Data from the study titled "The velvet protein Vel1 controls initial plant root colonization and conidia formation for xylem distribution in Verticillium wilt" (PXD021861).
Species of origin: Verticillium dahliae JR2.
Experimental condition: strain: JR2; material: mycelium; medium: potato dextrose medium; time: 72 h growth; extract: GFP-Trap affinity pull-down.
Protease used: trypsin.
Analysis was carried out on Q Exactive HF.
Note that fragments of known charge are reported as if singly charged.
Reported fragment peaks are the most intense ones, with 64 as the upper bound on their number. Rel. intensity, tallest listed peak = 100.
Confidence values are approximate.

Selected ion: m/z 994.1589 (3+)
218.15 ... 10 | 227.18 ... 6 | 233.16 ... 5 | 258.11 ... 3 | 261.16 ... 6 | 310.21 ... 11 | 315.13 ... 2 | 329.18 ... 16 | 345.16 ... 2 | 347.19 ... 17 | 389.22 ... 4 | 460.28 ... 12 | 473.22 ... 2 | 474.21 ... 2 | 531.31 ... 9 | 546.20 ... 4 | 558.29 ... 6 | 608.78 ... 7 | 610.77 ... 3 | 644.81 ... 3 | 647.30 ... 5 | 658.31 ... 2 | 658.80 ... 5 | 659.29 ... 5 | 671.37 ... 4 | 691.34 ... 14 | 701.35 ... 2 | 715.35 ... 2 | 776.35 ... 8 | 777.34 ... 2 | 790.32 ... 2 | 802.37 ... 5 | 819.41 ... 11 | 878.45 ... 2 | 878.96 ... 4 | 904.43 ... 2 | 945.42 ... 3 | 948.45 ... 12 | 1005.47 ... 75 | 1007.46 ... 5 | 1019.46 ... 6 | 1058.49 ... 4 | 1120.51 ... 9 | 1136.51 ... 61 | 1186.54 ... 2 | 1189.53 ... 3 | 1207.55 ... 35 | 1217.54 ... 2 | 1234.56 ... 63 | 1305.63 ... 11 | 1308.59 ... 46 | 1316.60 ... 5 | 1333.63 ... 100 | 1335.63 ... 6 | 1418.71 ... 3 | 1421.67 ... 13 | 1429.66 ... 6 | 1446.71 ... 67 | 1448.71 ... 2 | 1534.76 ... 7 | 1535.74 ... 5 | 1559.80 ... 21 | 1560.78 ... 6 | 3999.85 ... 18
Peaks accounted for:
ion	m/z
y2	218.15
y3	347.19
y4	460.28
y5	531.31
y6	691.34
y7	819.41
y8	948.45
y9	1005.47
y10	1136.51
y11	1207.55
y12	1308.59
y13	1421.67
y14	1534.76
b2	261.16
b3	389.22
b5	647.30
b6	776.35
b8	1019.46
b9	1120.51
b10	1234.56
b11	1333.63
b12	1446.71
b13	1559.80
y3-H2O	329.18
y7-NH3	802.37
y11-H2O	1189.53
b10-NH3	1217.54
b10-H2O++	608.78
b11-NH3	1316.60
b11-H2O++	658.31
b11-NH3++	658.80
b12-NH3++	715.35
b15-NH3++	878.96
a2	233.16
a11	1305.63
a12	1418.71
II internal	227.18
QE internal	258.11
GEQ internal	315.13
C(cam)AI internal	345.16
QC(cam)AI internal	473.22
Suggested sequence: LFQEEEKDTNVIILTAMGEQC(cam)AIEAK (99%)
PTMs: carbamidomethylation on C21; Formula: C128H210N32O45S2; Cleavages seen: 21 of 25; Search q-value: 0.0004; Organism: Verticillium dahliae